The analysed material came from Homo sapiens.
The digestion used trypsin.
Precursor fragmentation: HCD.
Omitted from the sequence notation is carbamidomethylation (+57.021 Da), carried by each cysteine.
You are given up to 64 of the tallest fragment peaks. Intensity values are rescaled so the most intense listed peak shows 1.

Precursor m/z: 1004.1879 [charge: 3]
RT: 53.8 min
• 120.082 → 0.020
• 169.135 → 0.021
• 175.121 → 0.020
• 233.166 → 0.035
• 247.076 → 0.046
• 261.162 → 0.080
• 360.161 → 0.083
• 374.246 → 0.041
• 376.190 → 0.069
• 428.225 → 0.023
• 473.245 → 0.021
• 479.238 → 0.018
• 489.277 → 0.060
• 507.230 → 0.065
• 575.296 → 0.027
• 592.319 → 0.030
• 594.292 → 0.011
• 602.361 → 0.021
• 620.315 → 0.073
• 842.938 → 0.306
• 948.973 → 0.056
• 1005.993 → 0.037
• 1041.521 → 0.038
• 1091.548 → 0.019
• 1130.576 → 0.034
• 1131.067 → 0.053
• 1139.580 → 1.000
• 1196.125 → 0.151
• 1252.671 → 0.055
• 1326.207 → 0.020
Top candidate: MDIFLLPVANPDGYVYTQTQNRLWR
Assignment confidence: probable, 90%
Modified residues: none
Calculated mass: 3009.5171 Da
Mass error: +8.2 ppm
Source protein: Carboxypeptidase A4 (CPA4, Q9UI42)
Protein positions: 215-239
Species: Homo sapiens
Measured neutral mass: 3009.542 Da
Annotated peaks: 175.121 [y1 +R], 842.938 [y13^2], 948.973 [y15^2 +PD], 1005.993 [y16^2 +N], 1041.521 [y17^2 +A], 1139.580 [y19^2 +PV], 1196.125 [y20^2 +L], 1252.671 [y21^2 +L], 1326.207 [y22^2 +F], 247.076 [b2 +MD], 360.161 [b3 +I], 507.230 [b4 +F], 620.315 [b5 +L], 1130.576 [y19-H2O^2], 1131.067 [y19-NH3^2], 479.238 [a4], 592.319 [a5], 233.166 [internal IF-CO], 261.162 [internal IF], 374.246 [internal IFL], 376.190 [internal DIF], 489.277 [internal DIFL], 594.292 [internal PVANPD], 120.082 [Imm-F]